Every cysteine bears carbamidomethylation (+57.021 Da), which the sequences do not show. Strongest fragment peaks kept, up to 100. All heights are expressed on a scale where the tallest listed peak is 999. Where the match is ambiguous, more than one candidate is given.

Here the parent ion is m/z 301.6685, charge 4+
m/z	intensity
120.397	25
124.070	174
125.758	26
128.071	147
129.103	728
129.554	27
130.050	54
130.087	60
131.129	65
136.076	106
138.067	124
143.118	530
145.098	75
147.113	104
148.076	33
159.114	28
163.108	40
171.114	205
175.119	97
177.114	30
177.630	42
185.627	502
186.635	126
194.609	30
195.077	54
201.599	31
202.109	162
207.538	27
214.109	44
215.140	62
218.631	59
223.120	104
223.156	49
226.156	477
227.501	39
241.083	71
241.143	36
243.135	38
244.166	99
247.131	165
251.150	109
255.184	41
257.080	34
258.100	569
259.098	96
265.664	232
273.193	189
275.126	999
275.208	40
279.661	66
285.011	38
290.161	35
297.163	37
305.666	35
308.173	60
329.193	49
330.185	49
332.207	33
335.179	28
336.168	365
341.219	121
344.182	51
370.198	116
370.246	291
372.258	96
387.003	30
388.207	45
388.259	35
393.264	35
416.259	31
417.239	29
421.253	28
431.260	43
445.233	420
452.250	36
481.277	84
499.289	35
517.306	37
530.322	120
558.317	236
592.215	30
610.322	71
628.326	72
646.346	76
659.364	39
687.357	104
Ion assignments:
m/z 147.11: y1 +K
m/z 275.21: y2 +K
m/z 388.26: y3 +P[Oxidation]
m/z 517.31: y4 +E
m/z 646.35: y5 +E
m/z 275.13: b2 +HH
m/z 138.07: b2^2
m/z 388.21: b3 +L
m/z 194.61: b3^2
m/z 445.23: b4 +G
m/z 223.12: b4^2
m/z 558.32: b5 +L
m/z 279.66: b5^2
m/z 687.36: b6 +E
m/z 344.18: b6^2
m/z 129.10: y1-H2O
m/z 130.09: y1-NH3
m/z 370.25: y3-H2O
m/z 499.29: y4-H2O
m/z 628.33: y5-H2O
m/z 370.20: b3-H2O
m/z 335.18: b6-H2O^2
m/z 247.13: a2
m/z 417.24: a4
m/z 530.32: a5
m/z 659.36: a6
m/z 297.16: precursor-H2O^4
m/z 308.17: HLG internal
Candidate: HHLGLEEP[Oxidation]KK
Posterior probability: 70%
Next best: none close
Precursor neutral mass: 1202.645 Da

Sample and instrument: This sample is of Homo sapiens origin. Sample conditions: material: conditioned medium; extract: GFP-trap immunoprecipitation after DTBP cross-linking. The proteins underwent trypsin digestion. These are HCD spectra acquired on Q Exactive HF.